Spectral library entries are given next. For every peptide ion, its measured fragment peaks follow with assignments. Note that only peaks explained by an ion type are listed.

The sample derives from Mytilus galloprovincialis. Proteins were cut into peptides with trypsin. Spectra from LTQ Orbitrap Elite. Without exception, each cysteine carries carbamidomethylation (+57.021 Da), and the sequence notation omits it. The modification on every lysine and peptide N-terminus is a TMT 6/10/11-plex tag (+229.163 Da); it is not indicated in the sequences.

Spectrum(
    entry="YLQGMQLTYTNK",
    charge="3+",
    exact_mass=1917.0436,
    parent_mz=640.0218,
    moz=np.array([1063.587, 950.495, 922.498, 855.481, 837.465, 822.437, 794.443, 754.431, 691.398, 674.373, 663.403, 634.375, 591.367, 506.317, 490.319, 473.292, 393.234, 376.276, 365.239, 230.170, 136.076, 104.053, 101.071]),
    intensity=np.array([4, 36, 11, 24, 4, 43, 23, 18, 100, 3, 3, 25, 40, 23, 26, 3, 13, 18, 6, 44, 27, 16, 10]),
    ann=["b7", "b6", "a6", "y5", "y5-H2O", "b5", "a5", "y4", "b4", "b4-NH3", "a4", "b3", "y3", "b2", "y2", "y2-NH3", "b1", "y1", "a1", "tag ion", "immonium Y", "immonium M", "immonium Q"]
)
Probability correct: 0.99

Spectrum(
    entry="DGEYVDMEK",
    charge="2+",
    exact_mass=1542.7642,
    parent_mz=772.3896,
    moz=np.array([1168.505, 908.418, 793.396, 694.326, 666.325, 636.355, 531.261, 376.275, 345.196, 230.170]),
    intensity=np.array([22, 100, 30, 20, 28, 43, 35, 23, 23, 55]),
    ann=["b8", "b6", "b5", "b4", "a4", "y3", "b3", "y1", "b1", "tag ion"]
)
Probability correct: 0.98

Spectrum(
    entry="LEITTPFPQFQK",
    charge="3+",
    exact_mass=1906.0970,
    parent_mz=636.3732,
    moz=np.array([1031.593, 1003.600, 876.510, 787.474, 779.459, 769.464, 762.434, 759.482, 686.427, 668.416, 651.402, 585.378, 557.386, 504.334, 487.308, 472.296, 376.275, 343.254, 315.259, 230.170, 226.119, 198.124, 120.081]),
    intensity=np.array([22, 13, 76, 85, 33, 84, 46, 24, 77, 37, 100, 51, 20, 56, 13, 80, 51, 33, 14, 75, 40, 16, 25]),
    ann=["b7", "a7", "y5", "b5", "y4", "b5-H2O", "y4-NH3", "a5", "b4", "b4-H2O", "y3", "b3", "a3", "y2", "y2-NH3", "b2", "y1", "b1", "a1", "tag ion", "internal PQ", "internal PQ-CO", "immonium F"]
)
Probability correct: 0.99